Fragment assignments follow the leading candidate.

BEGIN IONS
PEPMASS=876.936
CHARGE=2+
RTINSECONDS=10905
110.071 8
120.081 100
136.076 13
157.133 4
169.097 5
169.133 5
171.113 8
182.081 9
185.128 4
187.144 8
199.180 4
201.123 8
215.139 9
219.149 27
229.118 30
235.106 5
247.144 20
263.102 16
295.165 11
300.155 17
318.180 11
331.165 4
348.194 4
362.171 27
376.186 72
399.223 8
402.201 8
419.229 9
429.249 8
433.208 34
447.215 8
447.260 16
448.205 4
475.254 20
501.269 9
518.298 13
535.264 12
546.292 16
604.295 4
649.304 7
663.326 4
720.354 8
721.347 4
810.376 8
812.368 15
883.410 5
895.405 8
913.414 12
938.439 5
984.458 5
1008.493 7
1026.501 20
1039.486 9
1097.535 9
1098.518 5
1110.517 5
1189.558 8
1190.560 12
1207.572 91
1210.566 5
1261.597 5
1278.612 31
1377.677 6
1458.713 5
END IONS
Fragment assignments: 182.081: y1, 295.165: y2, 810.376: y6, 938.439: y8, 1039.486: y9, 1110.517: y10, 1207.572: y11, 604.295: y11++, 1278.612: y12, 1377.677: y13, 229.118: b2, 376.186: b3, 475.254: b4, 546.292: b5, 1458.713: b14, 1189.558: y11-H2O, 721.347: b14-NH3++, 201.123: a2, 348.194: a3, 447.260: a4, 518.298: a5, 169.097: int(AP), 171.113: int(VA), 187.144: int(TL-CO), 215.139: int(TL), 219.149: int(FV-CO), 235.106: int(DF-CO), 247.144: int(FV), 263.102: int(DF), 318.180: int(FVA), 362.171: int(DFV), 433.208: int(DFVA), 535.264: int(PATGAH), 110.071: imm. H, 120.081: imm. F, 136.076: imm. Y, 1190.560: y11-H2O isotope
Best match: LDFVAPATGAHNYTLY
ID confidence: 99%
PTMs: none; Intensity explained: 77%; Bond coverage: 10 of 15; Protein: U5 small nuclear ribonucleoprotein 200 kDa helicase (SNRNP200, O75643); Protein positions: 2092-2107; Organism: Homo sapiens; Neutral mass: 1751.857 Da; Residues whose order the peaks leave open: L1-D2, G9-A10, H11-T14

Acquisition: Sample organism: Homo sapiens. Fragmentation used: HCD.